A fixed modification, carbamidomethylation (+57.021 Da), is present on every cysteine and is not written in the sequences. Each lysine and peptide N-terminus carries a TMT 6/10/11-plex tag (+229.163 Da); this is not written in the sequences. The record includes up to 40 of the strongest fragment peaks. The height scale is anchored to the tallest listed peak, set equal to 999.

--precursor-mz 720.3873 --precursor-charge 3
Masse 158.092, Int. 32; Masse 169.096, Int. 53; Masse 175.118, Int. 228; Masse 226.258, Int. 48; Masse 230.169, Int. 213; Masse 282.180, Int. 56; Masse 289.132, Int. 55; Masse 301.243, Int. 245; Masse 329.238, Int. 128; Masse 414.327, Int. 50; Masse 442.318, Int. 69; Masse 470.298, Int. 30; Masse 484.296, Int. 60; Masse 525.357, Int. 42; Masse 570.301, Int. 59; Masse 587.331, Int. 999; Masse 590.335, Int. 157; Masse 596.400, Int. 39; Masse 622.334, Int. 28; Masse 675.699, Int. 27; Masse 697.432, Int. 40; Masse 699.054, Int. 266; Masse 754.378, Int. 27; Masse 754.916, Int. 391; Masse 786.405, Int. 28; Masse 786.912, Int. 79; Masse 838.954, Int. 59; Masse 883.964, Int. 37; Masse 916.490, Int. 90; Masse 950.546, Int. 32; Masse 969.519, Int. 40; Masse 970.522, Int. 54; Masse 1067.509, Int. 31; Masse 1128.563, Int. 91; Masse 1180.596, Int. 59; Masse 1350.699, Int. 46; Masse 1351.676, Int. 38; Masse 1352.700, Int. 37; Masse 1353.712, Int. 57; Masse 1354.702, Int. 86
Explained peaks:
158.092 → y1-NH3
169.096 → int. PA
175.118 → y1
230.169 → cleaved tag
282.180 → int. PAL
289.132 → y2-NH3
301.243 → a1
329.238 → b1
414.327 → a2
442.318 → b2
525.357 → b3-CH4SO
570.301 → y5-NH3
587.331 → y5
622.334 → b9^2+
699.054 → p-CH4SO^3+
786.912 → b12^2+
916.490 → y8
1128.563 → y10
Putative peptide: VLM(ox)ATNRPDTLDPALMR
Assignment confidence: 0.90
Other possibilities: none
Elemental formula: C89[13C]4H160N25[15N]O28S2; Intensity explained: 66%; Backbone bonds with an ion: 6 of 16; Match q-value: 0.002; Source protein: 26S proteasome regulatory subunit 7 (PSMC2, P35998); Position in protein: 317-333; Protein's organism: Homo sapiens; Neutral mass: 2158.140 Da

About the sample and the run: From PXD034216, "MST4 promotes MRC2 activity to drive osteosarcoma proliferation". Sample from Homo sapiens. Peptides were generated by digestion with trypsin. Setup: Orbitrap Fusion, HCD.